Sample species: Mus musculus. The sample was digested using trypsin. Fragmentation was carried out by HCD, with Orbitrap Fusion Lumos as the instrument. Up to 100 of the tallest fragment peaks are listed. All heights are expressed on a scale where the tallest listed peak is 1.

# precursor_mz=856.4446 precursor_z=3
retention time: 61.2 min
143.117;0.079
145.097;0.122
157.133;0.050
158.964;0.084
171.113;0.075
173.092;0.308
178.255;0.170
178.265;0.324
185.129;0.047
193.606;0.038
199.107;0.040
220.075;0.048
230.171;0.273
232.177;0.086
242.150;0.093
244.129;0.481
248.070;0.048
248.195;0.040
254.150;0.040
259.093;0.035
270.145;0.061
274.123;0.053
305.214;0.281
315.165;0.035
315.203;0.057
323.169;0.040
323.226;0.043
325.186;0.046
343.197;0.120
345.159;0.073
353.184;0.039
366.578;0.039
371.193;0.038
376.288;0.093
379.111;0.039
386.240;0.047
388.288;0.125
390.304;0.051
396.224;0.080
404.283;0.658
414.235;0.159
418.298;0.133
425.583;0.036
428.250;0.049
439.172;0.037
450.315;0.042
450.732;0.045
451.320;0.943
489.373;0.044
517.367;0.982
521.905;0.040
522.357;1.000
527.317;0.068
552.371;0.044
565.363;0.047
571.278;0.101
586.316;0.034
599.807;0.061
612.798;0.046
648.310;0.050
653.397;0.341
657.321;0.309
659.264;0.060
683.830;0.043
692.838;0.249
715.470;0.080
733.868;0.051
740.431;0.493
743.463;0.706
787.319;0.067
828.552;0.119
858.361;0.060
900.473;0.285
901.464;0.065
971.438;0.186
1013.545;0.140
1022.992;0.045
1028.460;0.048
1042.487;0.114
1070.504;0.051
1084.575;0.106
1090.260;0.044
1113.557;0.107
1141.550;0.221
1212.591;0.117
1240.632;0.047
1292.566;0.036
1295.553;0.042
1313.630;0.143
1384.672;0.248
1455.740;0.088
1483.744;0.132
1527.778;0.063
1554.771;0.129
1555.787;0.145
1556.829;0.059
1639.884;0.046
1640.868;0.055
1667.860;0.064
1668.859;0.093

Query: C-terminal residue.
Lysine, i.e. K.

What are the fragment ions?
451.320 [y(1) +K[TMTpro]], 522.357 [y(2) +A], 653.397 [y(3) +M], 740.431 [y(4) +S], 450.732 [y(5)^2+ +C[Carbamidomethyl]], 1013.545 [y(6) +L], 1084.575 [y(7) +A], 173.092 [b(2) +TA], 244.129 [b(3) +A], 343.197 [b(4) +V], 414.235 [b(5) +A], 527.317 [b(6) +L], 599.807 [b(11)^2+], 1313.630 [b(12) +D], 657.321 [b(12)^2+], 1384.672 [b(13) +A], 692.838 [b(13)^2+], 1483.744 [b(14) +V], 1554.771 [b(15) +A], 1667.860 [b(16) +L], 325.186 [b(4)-H2O], 396.224 [b(5)-H2O], 648.310 [b(12)-H2O^2+], 683.830 [b(13)-H2O^2+], 145.097 [a(2)], 315.203 [a(4)], 386.240 [a(5)], 1455.740 [a(14)], 143.117 [internal AV-CO], 157.133 [internal AL-CO], 171.113 [internal AV], 185.129 [internal AL], 220.075 [internal C[Carbamidomethyl]S-CO], 242.150 [internal LQ], 248.070 [internal C[Carbamidomethyl]S], 259.093 [internal EE], 274.123 [internal LC[Carbamidomethyl]], 345.159 [internal ALC[Carbamidomethyl]], 353.184 [internal LQE-H2O], 371.193 [internal LQE], 379.111 [internal C[Carbamidomethyl]SM], 305.214 [whole tag], 1555.787 [b(15) M+1], 1668.859 [b(16) M+1]

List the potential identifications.
* TAAVALQEEREDAVALC[Carbamidomethyl]SMAK[TMTpro] (0.99)

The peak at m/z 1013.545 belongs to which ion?
m/z 1013.545 is y(6): the last 6 residues (LCSMAK), charge 1+.